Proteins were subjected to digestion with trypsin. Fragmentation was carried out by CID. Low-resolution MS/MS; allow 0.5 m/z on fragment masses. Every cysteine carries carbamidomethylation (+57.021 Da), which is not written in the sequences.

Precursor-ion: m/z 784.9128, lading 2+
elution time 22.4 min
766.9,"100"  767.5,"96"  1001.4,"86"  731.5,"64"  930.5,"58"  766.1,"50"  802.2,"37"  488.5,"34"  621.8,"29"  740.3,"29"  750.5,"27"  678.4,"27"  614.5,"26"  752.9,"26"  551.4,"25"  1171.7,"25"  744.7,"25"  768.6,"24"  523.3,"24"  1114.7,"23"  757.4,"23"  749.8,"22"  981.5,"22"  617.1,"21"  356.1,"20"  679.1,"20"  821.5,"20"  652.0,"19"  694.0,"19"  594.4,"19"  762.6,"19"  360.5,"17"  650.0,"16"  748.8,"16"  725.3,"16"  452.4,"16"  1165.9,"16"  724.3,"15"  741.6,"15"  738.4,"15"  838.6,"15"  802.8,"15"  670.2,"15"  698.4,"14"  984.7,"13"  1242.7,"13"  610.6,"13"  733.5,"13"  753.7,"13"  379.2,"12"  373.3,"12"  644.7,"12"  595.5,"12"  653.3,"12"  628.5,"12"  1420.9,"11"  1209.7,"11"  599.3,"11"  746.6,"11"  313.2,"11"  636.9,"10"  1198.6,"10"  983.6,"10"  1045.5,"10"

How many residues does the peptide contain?
The peptide is 15 residues long.

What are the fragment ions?
  360.5 y3 +GQR
  488.5 y4 +Q
  731.5 y6 +NE
  802.2 y7 +A
  930.5 y8 +Q
  1001.4 y9 +A
  1114.7 y10 +L
  1171.7 y11 +G
  1242.7 y12 +A
  679.1 y13(2+) +N
  767.5 b8
  838.6 b9 +A
  1209.7 b12 +NEQ
  599.3 y5-18
  983.6 y9-18
  551.4 b6-17
  750.5 b8-17
  821.5 b9-17
  768.6 b8 M+1

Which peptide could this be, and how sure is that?
1. VLNAGLAQANEQGQR (confidence 0.99)

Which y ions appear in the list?
y3, y4, y6, y7, y8, y9, y10, y11, y12 and y13.

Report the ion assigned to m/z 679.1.
It is y13(2+) at m/z 679.1: the last 13 residues (NAGLAQANEQGQR), charge 2+.